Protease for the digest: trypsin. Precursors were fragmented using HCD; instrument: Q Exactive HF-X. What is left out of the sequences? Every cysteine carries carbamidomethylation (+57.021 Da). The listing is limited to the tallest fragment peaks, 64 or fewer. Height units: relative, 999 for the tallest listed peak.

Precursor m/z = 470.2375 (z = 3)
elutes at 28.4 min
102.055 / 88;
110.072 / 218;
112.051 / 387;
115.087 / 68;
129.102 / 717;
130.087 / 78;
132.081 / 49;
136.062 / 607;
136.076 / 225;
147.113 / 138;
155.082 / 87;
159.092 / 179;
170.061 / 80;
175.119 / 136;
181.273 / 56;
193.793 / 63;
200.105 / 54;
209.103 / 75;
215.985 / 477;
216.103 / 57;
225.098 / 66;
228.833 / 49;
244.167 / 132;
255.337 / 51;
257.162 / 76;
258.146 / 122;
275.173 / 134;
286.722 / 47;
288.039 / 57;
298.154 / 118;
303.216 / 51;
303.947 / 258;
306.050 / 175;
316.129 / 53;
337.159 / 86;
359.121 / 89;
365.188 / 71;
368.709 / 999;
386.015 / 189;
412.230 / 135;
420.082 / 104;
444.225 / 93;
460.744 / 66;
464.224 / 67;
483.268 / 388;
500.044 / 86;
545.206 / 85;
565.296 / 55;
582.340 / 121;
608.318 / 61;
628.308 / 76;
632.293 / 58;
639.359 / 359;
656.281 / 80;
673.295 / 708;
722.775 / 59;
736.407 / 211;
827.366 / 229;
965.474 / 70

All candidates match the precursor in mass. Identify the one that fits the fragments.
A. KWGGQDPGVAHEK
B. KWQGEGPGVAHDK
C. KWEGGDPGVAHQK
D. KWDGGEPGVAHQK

Pick C, KWEGGDPGVAHQK. Matches (b and y ions) = 1 for A, 2 for B, 12 for C and 10 for D.

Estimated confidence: high, 99%
Identified fragments:
immonium E 102.055
immonium H 110.072
y1-H2O 129.102
y1-NH3 130.087
y1 147.113
internal PG 155.082
immonium W 159.092
internal AH 209.103
y2-H2O 257.162
y2-NH3 258.146
y2 275.173
b2-NH3 298.154
internal WE 316.129
internal EGGD 359.121
y7^2 368.709
y3 412.230
b3 444.225
y4 483.268
y5 582.340
y12-NH3^2 632.293
y6 639.359
b6 673.295
y7 736.407
b8 827.366
y10 965.474